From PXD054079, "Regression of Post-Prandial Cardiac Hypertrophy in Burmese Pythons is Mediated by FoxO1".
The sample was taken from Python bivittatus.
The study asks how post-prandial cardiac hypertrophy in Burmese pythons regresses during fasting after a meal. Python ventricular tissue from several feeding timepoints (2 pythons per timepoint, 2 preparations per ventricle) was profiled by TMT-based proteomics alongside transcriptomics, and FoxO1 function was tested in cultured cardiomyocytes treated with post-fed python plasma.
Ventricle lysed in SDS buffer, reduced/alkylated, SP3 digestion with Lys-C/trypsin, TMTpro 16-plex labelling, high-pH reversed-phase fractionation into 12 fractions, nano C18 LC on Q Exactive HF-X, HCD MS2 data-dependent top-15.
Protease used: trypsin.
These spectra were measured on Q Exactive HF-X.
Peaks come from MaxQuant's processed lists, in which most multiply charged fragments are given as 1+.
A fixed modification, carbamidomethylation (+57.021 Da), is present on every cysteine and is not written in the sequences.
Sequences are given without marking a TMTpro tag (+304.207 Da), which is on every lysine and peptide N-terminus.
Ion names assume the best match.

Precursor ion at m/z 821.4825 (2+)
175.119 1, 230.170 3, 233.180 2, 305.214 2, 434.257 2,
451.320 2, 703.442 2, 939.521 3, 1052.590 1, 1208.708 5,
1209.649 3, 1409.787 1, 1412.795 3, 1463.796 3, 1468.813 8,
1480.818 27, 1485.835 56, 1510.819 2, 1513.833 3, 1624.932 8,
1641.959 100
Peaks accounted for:
- 305.214: tag ion
- 434.257: b1
- 451.320: y1
- 703.442: b3
- 939.521: y6
- 1208.708: y8
- 1641.959: p
Top candidate: EIRPGGNYK (very likely, 90%)
Modifications: only the fixed ones; Molecular formula: C61[13C]14H122N16[15N]4O20; Theoretical neutral mass: 1640.9495 Da; Mass error: +0.6 ppm